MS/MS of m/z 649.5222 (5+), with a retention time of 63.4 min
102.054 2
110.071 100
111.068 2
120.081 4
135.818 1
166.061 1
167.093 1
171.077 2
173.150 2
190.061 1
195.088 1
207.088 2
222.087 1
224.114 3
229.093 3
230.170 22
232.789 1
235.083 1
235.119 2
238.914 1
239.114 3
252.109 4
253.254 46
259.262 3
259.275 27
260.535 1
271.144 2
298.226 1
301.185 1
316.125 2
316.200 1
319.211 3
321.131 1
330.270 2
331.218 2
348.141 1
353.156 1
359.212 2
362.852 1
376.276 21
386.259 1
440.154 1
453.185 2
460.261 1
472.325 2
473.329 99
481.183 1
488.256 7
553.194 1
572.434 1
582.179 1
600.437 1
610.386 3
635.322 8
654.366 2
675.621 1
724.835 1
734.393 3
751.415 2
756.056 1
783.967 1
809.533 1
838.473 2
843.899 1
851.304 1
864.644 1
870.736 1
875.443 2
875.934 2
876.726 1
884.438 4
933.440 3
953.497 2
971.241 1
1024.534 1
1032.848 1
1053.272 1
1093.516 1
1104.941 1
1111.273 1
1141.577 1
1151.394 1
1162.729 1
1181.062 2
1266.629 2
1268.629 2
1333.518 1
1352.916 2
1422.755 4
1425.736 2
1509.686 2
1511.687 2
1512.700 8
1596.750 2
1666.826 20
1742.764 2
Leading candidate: (tmt)-EEFVK(tmt)TDDEDTHNNSADGGNHPK(tmt)
Est. probability: 99%
Calculated mass: 3242.5685 Da | Share of listed intensity explained: 64% | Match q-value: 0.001 | Measured neutral mass: 3242.575 Da
Matched peaks: 102.054 imm(E), 110.071 imm(H), 120.081 imm(F), 224.114 int HN-CO, 229.093 int NN, 230.170 cleaved tag, 235.119 int HP, 239.114 int TH, 252.109 int HN, 316.125 int NNS, 331.218 a1, 353.156 int THN, 359.212 b1, 376.276 y1, 453.185 int HNNS, 460.261 a2, 473.329 y2, 488.256 b2, 610.386 y3, 635.322 b3, 654.366 b7 2+, 734.393 b4, 838.473 y6, 884.438 b11 2+, 953.497 y7, 1024.534 y8, 1422.755 b8, 1666.826 b10

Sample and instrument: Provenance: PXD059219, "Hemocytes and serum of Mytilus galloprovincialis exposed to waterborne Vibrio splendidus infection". The sample analysed here came from Mytilus galloprovincialis. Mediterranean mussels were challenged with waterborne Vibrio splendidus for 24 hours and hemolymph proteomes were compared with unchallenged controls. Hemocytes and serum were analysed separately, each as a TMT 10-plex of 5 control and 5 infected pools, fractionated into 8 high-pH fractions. Experimental condition: run type: fraction series; material: hemocytes; tmt mix: 5 control and 5 Vibrio splendidus infected pools; fraction: high pH fraction 3. Digestion enzyme: trypsin. The instrument used was LTQ Orbitrap Elite.